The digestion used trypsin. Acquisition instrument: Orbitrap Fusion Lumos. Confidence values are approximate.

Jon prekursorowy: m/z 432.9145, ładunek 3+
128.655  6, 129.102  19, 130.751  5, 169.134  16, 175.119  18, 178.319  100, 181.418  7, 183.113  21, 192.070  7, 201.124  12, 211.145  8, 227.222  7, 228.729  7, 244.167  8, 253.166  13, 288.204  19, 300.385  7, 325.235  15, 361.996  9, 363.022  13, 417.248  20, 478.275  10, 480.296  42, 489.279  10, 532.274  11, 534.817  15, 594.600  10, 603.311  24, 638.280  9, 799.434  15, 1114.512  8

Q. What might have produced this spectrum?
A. EVLRPVADELR - 99%

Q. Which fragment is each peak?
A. y1 175.119, a2 201.124, y2 288.204, y3 417.248, y8^2+ 478.275, b4-18 480.296, y4 532.274, y9^2+ 534.817, y5 603.311, y7 799.434